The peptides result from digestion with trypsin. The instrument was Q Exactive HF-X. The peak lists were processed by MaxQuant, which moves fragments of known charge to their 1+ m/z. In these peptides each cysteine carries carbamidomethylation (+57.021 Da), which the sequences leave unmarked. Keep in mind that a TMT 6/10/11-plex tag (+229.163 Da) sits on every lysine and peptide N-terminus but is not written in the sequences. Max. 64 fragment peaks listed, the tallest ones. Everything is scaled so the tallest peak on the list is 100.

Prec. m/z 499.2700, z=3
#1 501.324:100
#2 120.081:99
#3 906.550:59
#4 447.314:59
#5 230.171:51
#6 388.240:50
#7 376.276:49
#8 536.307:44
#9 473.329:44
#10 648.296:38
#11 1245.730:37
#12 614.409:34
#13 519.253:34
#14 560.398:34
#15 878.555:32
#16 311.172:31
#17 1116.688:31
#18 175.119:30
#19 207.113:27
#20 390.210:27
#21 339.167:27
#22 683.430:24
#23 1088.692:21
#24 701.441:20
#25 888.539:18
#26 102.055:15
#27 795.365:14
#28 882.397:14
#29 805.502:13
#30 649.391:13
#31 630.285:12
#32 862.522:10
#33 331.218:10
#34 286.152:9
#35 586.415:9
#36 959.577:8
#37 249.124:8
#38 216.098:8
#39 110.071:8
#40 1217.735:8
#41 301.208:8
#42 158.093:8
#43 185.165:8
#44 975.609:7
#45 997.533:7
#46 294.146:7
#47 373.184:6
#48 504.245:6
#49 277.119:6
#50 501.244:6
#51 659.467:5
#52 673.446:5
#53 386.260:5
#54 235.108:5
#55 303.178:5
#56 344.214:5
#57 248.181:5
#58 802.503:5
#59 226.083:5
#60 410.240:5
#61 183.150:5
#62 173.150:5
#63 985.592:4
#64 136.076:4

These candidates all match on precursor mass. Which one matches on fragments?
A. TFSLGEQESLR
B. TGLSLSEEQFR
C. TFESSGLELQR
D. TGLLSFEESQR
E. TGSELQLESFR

Answer: D
Matched b and y ions stand at 2 for A, 6 for B, 3 for C, 12 for D and 4 for E.

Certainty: very strong
Assignments: 175.12 -> y1; 303.18 -> y2; 390.21 -> y3; 519.25 -> y4; 648.30 -> y5; 795.37 -> y6; 882.40 -> y7; 331.22 -> b1; 388.24 -> b2; 501.32 -> b3; 614.41 -> b4; 701.44 -> b5; 158.09 -> y1-NH3; 286.15 -> y2-NH3; 373.18 -> y3-NH3; 501.24 -> y4-H2O; 630.29 -> y5-H2O; 683.43 -> b5-H2O; 473.33 -> a3; 586.42 -> a4; 673.45 -> a5; 207.11 -> int(SF-CO); 216.10 -> int(SQ); 235.11 -> int(SF); 249.12 -> int(FE-CO); 277.12 -> int(FE); 102.06 -> imm(E); 120.08 -> imm(F); 230.17 -> tag ion